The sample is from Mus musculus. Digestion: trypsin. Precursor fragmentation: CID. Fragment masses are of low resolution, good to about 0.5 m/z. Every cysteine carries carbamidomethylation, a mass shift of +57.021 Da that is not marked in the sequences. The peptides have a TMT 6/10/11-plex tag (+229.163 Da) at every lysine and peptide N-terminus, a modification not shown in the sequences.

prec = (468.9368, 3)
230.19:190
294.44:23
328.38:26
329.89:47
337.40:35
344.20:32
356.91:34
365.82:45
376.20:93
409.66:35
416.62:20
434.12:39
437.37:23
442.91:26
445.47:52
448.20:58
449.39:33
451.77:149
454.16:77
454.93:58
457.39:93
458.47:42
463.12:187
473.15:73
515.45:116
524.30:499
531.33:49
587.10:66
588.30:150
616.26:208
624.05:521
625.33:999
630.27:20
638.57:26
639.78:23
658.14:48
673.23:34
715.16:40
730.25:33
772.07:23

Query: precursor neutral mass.
By the relation M = (m/z − 1.00728) × 3, M is 1403.789 Da.

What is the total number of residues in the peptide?
Residues: 9.

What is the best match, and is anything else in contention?
NENAGGTRK
Estimated probability: 99%
Alternatives: none in contention

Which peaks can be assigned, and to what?
mz,ion
376.20,y(1)
409.66,y(6)++
531.33,y(8)++
344.20,b(1)
473.15,b(2)
587.10,b(3)
658.14,b(4)
715.16,b(5)
515.45,b(8)++
616.26,y(3)-NH3
673.23,y(4)-NH3
730.25,y(5)-NH3
463.12,precursor-H2O+++

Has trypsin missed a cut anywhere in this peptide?
1, C-terminal to R8.

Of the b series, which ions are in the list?
b1, b2, b3, b4, b5 and b8.